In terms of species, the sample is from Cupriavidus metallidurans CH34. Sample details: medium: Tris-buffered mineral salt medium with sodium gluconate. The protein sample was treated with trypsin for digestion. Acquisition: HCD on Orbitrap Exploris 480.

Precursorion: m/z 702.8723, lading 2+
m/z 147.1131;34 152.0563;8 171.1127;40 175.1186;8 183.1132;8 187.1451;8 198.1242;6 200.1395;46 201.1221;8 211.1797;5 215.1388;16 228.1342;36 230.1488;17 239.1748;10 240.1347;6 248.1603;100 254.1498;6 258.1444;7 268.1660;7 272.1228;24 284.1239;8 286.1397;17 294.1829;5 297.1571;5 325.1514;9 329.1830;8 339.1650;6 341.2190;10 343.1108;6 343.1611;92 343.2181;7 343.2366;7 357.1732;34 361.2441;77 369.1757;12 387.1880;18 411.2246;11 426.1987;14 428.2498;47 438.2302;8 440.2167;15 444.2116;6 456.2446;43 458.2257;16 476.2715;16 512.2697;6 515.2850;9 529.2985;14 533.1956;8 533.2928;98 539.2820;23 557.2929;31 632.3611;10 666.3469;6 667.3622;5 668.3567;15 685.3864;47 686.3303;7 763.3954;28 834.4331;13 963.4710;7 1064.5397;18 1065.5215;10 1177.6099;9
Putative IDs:
  NLLTEAPGESVFK 0.99
Modifications: none
Formula: C63H101N15O21
Calculated monoisotopic mass: 1403.7296 Da
Error: +0.3 ppm
Backbone bonds with an ion: 8 of 12
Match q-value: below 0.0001
Source protein: Elongation factor P (efp, Q1LKN7)
Protein positions: 43-55
Taxon: Cupriavidus metallidurans
Neutral mass: 1403.730 Da
Identified fragments: 147.1131 (y1); 200.1395 (a2); 228.1342 (b2); 294.1829 (y2); 341.2190 (b3); 666.3469 (y6); 763.3954 (y7); 834.4331 (y8); 963.4710 (y9); 1064.5397 (y10); 1177.6099 (y11)